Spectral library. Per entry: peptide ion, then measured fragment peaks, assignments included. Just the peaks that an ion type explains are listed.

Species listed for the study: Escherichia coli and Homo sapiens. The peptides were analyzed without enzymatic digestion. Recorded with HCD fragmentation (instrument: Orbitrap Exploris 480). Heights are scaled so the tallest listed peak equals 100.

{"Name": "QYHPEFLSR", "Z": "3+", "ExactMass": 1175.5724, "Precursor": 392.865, "peaks": [[110.071,31,"immonium H"],[112.087,7,"immonium R-NH3"],[120.081,100,"immonium F"],[136.076,12,"immonium Y"],[175.119,23,"y(1)"],[199.109,6,"internal PE-CO"],[227.103,6,"internal PE"],[245.124,5,"y(2)-NH3"],[262.151,39,"y(2)"],[274.119,7,"b(2)-H2O"],[374.704,9,"y(6)(2+)"],[375.237,41,"y(3)"],[411.178,9,"b(3)-H2O"],[412.162,25,"b(3)-NH3"],[522.306,23,"y(4)"],[638.255,17,"b(5)-NH3"],[651.346,16,"y(5)"],[748.399,36,"y(6)"],[785.328,7,"b(6)-NH3"]]}
Assignment confidence: near certain

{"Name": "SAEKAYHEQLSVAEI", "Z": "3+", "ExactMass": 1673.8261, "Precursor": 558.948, "peaks": [[110.071,21,"immonium H"],[131.082,22,"a(2)"],[132.102,100,"y(1)"],[136.076,21,"immonium Y"],[159.077,30,"b(2)"],[171.113,7,"internal VA"],[173.092,10,"internal AE-CO"],[201.087,26,"internal AE"],[243.134,56,"y(2)-H2O"],[288.119,11,"b(3)"],[522.741,49,"b(9)(2+)"],[579.283,40,"b(10)(2+)"],[613.794,91,"b(11)-H2O(2+)"],[622.799,59,"b(11)(2+)"],[650.314,11,"b(6)"],[663.328,30,"b(12)-H2O(2+)"],[672.331,16,"b(12)(2+)"],[707.848,14,"b(13)(2+)"],[787.370,14,"b(7)"],[916.414,16,"b(8)"],[1044.477,10,"b(9)"],[1157.561,9,"b(10)"],[1226.579,8,"b(11)-H2O"],[1244.590,8,"b(11)"]]}
Assignment confidence: near certain